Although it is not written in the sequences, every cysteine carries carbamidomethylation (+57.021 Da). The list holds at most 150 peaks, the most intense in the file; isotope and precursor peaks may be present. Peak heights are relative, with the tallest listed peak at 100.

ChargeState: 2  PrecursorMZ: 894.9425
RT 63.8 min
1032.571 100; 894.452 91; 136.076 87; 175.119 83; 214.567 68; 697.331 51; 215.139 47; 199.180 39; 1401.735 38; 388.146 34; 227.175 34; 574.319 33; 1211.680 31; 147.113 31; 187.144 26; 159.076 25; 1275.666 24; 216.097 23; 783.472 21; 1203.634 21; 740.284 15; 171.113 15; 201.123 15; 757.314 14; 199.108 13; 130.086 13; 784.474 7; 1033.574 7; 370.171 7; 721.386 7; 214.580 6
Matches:
- TGGGDPTGNPTLFDAIQK: 90%
Theoretical neutral mass: 1787.8690 Da | Mass error: +0.8 ppm | Bonds covered: 8 of 17 | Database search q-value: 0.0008 | Residues the ladder does not order: T1-G2, G4-D5, P6-T7, G8-N9, P10-L12, D14-Q17
Fragment matches: y1 (147.113), y5 (574.319), y6 (721.386), y9 (1032.571), y11 (1203.634), y13 (1401.735), b2 (159.076), b3 (216.097), b5 (388.146), b9 (757.314), y1-NH3 (130.086), b9-NH3 (740.284), int. PTGN (370.171), y9 isotope (1033.574)

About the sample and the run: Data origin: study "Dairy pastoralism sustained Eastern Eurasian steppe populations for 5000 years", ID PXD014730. The sample: organism: Homo sapiens (ancient); material: dental calculus; extract: demineralized, SP3 protein extraction. Proteins were digested with trypsin. Measured on Q Exactive.